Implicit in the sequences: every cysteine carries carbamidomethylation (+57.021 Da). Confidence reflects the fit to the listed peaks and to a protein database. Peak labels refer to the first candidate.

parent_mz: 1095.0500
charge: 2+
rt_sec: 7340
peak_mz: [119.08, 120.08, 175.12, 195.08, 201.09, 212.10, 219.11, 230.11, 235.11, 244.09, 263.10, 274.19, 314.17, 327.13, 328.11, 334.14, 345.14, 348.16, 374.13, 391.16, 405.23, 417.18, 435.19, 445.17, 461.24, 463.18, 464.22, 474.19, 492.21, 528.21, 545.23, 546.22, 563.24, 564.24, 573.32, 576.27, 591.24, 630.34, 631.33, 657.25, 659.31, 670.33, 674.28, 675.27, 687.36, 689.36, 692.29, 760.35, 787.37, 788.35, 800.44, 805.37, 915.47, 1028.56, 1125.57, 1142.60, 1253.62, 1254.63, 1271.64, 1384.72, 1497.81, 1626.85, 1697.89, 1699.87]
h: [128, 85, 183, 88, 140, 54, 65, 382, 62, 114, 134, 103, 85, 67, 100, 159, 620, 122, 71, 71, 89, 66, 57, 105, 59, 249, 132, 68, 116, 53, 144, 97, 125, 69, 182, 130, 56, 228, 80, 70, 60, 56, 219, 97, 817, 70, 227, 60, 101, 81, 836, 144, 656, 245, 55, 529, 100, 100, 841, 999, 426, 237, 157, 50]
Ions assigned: y1 +R (175.12), y2 +V (274.19), y3 +M (405.23), y5 +PA (573.32), y6 +G (630.34), y7 +G (687.36), y8 +I (800.44), y9 +D (915.47), y10 +I (1028.56), y11 +N (1142.60), y12 +E (1271.64), y13 +I (1384.72), y14 +I (1497.81), y15 +E (1626.85), y16 +A (1697.89), b2 +TQ (230.11), b3 +D (345.14), b4 +F (492.21), b5 +A (563.24), b6 +E (692.29), b7 +I (805.37), y7-NH3 (670.33), y11-NH3 (1125.57), y12-H2O (1253.62), b2-H2O (212.10), b3-H2O (327.13), b3-NH3 (328.11), b5-H2O (545.23), b5-NH3 (546.22), b6-H2O (674.28), b7-H2O (787.37), a4 (464.22), AE internal (201.09), FA internal (219.11), DF-CO internal (235.11), QD internal (244.09), DF internal (263.10), AEI internal (314.17), DFA internal (334.14), FAE internal (348.16), QDF internal (391.16), FAEI internal (461.24), DFAE internal (463.18), imm. F (120.08), y12-H2O 13C (1254.63)
Best candidate: TQDFAEIIENIDIGGPAMVR
Assignment confidence: 0.99
Alternative assignments: nothing close
Mods: none
Calculated monoisotopic mass: 2188.0834 Da
Precursor mass error: +0.9 ppm
Bond coverage: 17 of 19
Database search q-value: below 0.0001
Residues the ladder does not order: T1-Q2, P16-A17

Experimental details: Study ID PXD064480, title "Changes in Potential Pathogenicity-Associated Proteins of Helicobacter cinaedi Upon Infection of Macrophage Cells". Material from Helicobacter cinaedi CCUG 18818 = ATCC BAA-847 was analysed. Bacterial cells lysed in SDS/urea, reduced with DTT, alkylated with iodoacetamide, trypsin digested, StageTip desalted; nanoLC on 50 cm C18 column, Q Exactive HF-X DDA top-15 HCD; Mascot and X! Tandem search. Recorded for this sample: strain: ATCC BAA-847. Proteins were digested with trypsin.